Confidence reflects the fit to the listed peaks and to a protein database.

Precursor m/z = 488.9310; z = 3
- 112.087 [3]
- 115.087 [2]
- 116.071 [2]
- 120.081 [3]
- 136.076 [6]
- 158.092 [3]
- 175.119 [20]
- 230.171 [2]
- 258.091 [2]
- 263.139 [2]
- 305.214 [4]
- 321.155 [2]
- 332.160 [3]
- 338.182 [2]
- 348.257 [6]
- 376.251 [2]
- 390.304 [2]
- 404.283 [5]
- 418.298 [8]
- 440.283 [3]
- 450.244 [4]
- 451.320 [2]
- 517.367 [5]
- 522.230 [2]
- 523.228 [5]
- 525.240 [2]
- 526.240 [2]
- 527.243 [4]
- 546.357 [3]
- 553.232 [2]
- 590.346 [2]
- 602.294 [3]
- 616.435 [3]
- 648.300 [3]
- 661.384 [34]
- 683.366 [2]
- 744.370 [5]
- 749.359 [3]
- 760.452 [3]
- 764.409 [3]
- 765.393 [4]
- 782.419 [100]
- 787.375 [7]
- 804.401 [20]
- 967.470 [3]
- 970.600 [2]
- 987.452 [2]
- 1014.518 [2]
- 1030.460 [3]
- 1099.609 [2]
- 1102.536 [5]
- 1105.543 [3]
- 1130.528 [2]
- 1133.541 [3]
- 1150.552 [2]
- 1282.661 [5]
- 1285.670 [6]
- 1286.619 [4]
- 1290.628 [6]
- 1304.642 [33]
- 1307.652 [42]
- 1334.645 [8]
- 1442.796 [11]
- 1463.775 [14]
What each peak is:
| m/z | ion |
|---|---|
| 175.119 | y_1 +R |
| 338.182 | y_2 +Y |
| 782.419 | y_6 |
| 418.298 | b_1 +(+304.21)-L |
| 546.357 | b_2 +Q |
| 683.366 | b_3 +D(+21.98) |
| 1014.518 | b_6 +PFS |
| 158.092 | y_1-NH3 |
| 321.155 | y_2-NH3 |
| 764.409 | y_6-H2O |
| 765.393 | y_6-NH3 |
| 1030.460 | y_8-NH3 |
| 390.304 | a_1 |
| 332.160 | internal PFS |
| 112.087 | imm(R-NH3) |
| 120.081 | imm(F) |
| 136.076 | imm(Y) |
| 305.214 | whole tag |
Proposed sequence: (+304.21)-LQDPFSLYR with a sodium ion in place of a proton (+21.982 Da); the site is not settled
Confidence: probable
Precursor neutral mass: 1463.771 Da

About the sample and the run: Sample origin: Rattus norvegicus. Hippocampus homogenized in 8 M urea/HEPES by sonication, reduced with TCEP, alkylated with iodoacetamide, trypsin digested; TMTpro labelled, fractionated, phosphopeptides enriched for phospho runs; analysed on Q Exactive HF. Sample details: material: hippocampus; time: aged (70 weeks old at start); tmt mix: ethanol gavage and water gavage rats; fraction: 11. Proteins were subjected to digestion with trypsin. Instrument of acquisition: Q Exactive HF.